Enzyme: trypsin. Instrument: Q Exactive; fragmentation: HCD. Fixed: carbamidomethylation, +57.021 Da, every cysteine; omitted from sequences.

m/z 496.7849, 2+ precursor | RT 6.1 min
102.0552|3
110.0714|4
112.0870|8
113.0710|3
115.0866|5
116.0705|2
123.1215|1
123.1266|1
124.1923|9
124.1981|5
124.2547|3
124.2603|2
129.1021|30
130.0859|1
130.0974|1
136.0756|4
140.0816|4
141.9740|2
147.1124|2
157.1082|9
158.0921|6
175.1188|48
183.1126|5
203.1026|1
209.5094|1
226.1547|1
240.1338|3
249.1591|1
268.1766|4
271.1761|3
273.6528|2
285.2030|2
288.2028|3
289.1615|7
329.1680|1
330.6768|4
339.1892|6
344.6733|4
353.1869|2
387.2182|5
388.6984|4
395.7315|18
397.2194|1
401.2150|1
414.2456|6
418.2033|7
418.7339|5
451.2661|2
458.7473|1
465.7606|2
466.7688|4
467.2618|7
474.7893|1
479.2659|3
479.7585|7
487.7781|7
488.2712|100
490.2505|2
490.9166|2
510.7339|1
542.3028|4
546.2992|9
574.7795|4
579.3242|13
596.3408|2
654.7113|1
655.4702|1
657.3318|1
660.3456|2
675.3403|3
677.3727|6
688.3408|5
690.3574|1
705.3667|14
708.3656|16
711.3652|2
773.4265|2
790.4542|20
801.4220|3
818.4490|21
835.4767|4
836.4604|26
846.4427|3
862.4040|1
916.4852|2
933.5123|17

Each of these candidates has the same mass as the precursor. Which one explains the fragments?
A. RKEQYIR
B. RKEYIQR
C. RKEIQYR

RKEQYIR, option A. b and y ions matched in the spectrum: 13 for A, 9 for B and 8 for C.

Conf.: confident, 99%
Fragment annotation: E immonium at 102.0552 | R-NH3 immonium at 112.0870 | Y immonium at 136.0756 | y(1)-H2O at 157.1082 | y(1)-NH3 at 158.0921 | y(1) at 175.1188 | b(2)-NH3 at 268.1766 | y(2)-NH3 at 271.1761 | b(2) at 285.2030 | y(2) at 288.2028 | b(5)-NH3²⁺ at 344.6733 | b(5)²⁺ at 353.1869 | b(3)-NH3 at 397.2194 | b(6)-NH3²⁺ at 401.2150 | b(3) at 414.2456 | y(6)²⁺ at 418.7339 | y(3) at 451.2661 | p-H2O²⁺ at 487.7781 | p-NH3²⁺ at 488.2712 | b(4) at 542.3028 | y(4) at 579.3242 | a(5) at 677.3727 | b(5)-NH3 at 688.3408 | y(5)-H2O at 690.3574 | b(5) at 705.3667 | y(5) at 708.3656 | a(6) at 790.4542 | b(6)-NH3 at 801.4220 | b(6) at 818.4490 | y(6) at 836.4604